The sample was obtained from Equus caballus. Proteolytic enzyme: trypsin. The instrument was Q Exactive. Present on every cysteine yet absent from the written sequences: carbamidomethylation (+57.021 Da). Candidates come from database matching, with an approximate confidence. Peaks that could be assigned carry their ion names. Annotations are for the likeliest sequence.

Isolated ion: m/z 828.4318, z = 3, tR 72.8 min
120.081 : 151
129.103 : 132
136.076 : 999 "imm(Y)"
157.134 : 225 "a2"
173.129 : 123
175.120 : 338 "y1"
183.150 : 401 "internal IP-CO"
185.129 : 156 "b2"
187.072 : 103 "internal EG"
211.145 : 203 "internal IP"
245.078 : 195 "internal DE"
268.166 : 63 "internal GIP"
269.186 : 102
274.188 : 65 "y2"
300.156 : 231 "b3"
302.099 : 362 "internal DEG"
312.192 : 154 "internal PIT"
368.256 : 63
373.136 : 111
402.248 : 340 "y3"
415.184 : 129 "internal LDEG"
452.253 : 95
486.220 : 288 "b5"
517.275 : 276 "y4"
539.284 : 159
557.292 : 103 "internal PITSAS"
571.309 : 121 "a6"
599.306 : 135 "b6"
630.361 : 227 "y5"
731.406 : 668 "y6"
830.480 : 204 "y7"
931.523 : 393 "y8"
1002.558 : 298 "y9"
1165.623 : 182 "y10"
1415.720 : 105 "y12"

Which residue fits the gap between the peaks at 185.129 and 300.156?
Peak-to-peak difference 115.027; matches aspartate (D), residue mass 115.027.

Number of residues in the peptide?
Residue count: 23.

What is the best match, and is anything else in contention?
ALDEGIPITSASYYATVTLDQVR
Probability: 0.99
Other possibilities: n/a

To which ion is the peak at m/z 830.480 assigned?
The ion at m/z 830.480 is y7, corresponding to the last 7 residues (VTLDQVR), charge 1+.

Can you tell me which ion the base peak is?
The signal at m/z 136.076 is annotated imm(Y): the immonium ion of tyrosine.

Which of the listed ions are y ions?
y1, y2, y3, y4, y5, y6, y7, y8, y9, y10 and y12.